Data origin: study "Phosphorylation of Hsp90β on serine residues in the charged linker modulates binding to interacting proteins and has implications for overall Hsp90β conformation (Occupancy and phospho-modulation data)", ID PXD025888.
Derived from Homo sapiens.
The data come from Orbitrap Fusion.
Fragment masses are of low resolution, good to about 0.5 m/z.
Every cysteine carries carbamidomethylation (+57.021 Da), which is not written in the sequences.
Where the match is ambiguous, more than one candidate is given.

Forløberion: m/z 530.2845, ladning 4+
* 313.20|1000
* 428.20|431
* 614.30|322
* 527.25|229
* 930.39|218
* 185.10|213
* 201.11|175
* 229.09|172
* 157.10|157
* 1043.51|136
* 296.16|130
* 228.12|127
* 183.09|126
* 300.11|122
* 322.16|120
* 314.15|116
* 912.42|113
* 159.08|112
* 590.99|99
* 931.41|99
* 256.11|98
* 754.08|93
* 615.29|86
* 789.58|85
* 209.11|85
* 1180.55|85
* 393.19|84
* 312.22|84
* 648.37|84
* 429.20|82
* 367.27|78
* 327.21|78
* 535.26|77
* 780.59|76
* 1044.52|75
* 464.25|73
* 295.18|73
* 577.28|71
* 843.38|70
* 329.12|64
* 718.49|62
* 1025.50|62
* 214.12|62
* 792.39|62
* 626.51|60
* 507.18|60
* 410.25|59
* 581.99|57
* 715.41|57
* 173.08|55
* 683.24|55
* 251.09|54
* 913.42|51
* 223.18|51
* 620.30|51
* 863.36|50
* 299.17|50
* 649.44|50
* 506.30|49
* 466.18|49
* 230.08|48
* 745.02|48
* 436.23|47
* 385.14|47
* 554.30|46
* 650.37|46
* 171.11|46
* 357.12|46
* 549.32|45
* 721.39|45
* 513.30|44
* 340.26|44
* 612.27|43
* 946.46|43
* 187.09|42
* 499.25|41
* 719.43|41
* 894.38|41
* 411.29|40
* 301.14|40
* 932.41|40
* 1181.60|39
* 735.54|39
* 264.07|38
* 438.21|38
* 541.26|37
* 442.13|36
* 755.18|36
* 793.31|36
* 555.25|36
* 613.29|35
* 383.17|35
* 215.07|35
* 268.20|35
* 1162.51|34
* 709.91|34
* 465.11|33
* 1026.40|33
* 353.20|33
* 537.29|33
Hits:
1. GAVEALAAALAHISGATSVDQR(+10.01)	0.99
PTMs: a heavy SILAC label on R22
Elemental formula: C83[13C]6H150N24[15N]4O31
Precursor mass error: -0.7 ppm
Bond coverage: 14 of 21
Protein match: Nucleolar RNA helicase 2 (DDX21, Q9NR30)
Organism: Homo sapiens
Measured neutral mass: 2117.109 Da
Order taken from the database: G1-V3, A5-L6, A9-A11, G15-A16, V19-D20
Identified fragments:
313.20,y2
428.20,y3 or b5
614.30,y5
527.25,y4
930.39,y9
185.10,y1
157.10,y2++
1043.51,y10
296.16,y2-NH3
228.12,b3
912.42,y9-H2O
590.99,y11++
931.41,y9 iso1
754.08,y15++
615.29,y5 iso1
789.58,y16++
1180.55,y11
1044.52,y10 iso1
295.18,y2-H2O
843.38,y8
718.49,y14++
1025.50,y10-H2O
715.41,y6
357.12,b4
612.27,b7
1181.60,y11 iso1
541.26,b6
1026.40,y10-H2O iso1